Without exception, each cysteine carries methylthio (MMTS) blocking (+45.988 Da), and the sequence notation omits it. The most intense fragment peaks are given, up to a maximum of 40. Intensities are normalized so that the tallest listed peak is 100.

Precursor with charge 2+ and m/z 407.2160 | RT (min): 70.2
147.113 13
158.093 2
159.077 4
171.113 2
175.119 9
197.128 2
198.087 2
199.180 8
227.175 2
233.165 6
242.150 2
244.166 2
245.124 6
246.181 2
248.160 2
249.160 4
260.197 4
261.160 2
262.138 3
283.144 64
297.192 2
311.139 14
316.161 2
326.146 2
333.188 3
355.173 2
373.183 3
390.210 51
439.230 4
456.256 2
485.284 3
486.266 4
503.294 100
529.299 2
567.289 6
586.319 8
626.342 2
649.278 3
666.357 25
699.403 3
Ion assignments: y1 +R = 175.119, y3 +AS = 333.188, y4 +G = 390.210, y5 +L = 503.294, y6 +Y = 666.357, b2 +FY = 311.139, y1-NH3 = 158.093, y2-NH3 = 245.124, y3-NH3 = 316.161, y4-NH3 = 373.183, y5-H2O = 485.284, y5-NH3 = 486.266, a2 = 283.144, int(AS) = 159.077, int(LG) = 171.113, int(LGA) = 242.150
ID: FYLGASR, probability 0.99
Chemical formula: C38H56N10O10 | Calculated monoisotopic mass: 812.4181 Da | Intensity explained: 78% | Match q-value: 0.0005 | Protein match: E3 ubiquitin-protein ligase TRIM35 (Trim35, Q8C006) | Observed mass: 812.417 Da

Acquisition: The sample material stems from Mus musculus. The sample: strain: TSGFP trophoblast stem cell line; material: trophoblast stem cells; genotype: Tbl1x-3xFlag overexpression; treatment: PD0325901; dose: 3 µM; extract: anti-FLAG co-immunoprecipitation of nuclear extract, on-bead digest; method: Orbitrap Fusion Lumos. Proteolytic enzyme: trypsin. The fragments were produced by HCD.